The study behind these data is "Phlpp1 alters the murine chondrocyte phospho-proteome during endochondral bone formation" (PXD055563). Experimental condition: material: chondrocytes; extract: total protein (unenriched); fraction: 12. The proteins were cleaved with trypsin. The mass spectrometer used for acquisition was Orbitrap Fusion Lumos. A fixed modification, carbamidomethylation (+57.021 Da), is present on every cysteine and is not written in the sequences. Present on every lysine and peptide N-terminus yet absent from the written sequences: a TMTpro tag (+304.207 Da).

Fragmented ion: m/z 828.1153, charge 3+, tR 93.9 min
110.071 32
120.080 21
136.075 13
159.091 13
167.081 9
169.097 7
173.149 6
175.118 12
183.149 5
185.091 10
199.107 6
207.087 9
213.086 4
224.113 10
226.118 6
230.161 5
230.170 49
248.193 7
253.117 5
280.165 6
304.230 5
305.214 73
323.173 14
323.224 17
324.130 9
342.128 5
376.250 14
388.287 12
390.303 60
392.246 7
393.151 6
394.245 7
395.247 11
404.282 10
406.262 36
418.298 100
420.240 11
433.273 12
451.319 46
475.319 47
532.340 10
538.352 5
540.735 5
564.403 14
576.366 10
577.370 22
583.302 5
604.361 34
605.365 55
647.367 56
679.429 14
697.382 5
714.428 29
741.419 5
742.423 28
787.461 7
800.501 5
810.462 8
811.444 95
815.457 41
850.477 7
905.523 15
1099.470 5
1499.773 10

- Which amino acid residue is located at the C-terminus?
  K, lysine.

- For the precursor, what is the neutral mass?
  2481.324 Da, which is the difference m/z − 1.00728 multiplied by 3.

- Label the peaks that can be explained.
  120.080: imm(F)
305.214: cleaved tag
376.250: b1
433.273: b2
451.319: y1
532.340: b3
564.403: y2
647.367: b4
679.429: y3
787.461: a6
815.457: b6
905.523: y5

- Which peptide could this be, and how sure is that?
  AGVDPAPSLGSFSSPEDIK
Estimated confidence: 0.99

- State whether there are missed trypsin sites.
  Missed cleavages: none.